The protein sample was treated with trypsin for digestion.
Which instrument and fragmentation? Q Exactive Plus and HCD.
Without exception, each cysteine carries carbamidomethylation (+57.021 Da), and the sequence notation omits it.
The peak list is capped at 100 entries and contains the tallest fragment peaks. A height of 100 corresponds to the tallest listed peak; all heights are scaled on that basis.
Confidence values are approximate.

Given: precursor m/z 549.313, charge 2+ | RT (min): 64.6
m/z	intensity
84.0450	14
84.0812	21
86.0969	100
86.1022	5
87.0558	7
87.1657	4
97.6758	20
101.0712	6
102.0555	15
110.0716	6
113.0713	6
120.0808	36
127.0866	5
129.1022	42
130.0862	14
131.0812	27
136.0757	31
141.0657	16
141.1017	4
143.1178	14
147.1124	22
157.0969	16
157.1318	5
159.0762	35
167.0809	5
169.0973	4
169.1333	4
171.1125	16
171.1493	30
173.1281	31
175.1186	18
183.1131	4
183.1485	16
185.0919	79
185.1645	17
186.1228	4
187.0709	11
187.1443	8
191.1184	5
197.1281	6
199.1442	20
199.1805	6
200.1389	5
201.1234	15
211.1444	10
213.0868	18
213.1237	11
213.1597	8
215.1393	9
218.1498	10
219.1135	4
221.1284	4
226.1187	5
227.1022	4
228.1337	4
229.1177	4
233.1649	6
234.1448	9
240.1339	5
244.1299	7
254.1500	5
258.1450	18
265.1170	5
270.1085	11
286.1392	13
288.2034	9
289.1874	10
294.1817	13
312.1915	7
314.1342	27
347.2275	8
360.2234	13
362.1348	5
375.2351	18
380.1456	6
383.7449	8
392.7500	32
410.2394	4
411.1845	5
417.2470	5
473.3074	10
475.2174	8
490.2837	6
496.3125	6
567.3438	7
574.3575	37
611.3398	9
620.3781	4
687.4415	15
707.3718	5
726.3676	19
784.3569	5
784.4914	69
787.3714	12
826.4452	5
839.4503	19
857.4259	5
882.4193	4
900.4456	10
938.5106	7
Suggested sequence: [Delta:H(2)C(2)]-TGEPLTIAAAK - 85%
PTMs: an acetaldehyde adduct on the N-terminus
Explained intensity: 45%
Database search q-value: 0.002
Precursor neutral mass: 1096.611 Da
Residues the ladder does not order: T1-G2
Annotated peaks: 86.0969 is L/I immonium | 185.0919 is b2 | 784.4914 is y8 | 129.1022 is y1-H2O | 574.3575 is y6 | 392.7500 is y8++ | 314.1342 is b3 | 147.1124 is y1 | 84.0812 is K-NH3 immonium | 157.0969 is a2 | 201.1234 is y2-NH3 | 687.4415 is y7 | 102.0555 is E immonium | 130.0862 is y1-NH3 | 84.0450 is E-H2O immonium | 294.1817 is internal PLT-H2O | 286.1392 is a3 | 360.2234 is y4 | 473.3074 is y5 | 289.1874 is y3 | 218.1498 is y2 | 383.7449 is y8-H2O++ | 312.1915 is internal PLT | 496.3125 is internal PLTIA | 200.1389 is y2-H2O | 167.0809 is b2-H2O | 411.1845 is b4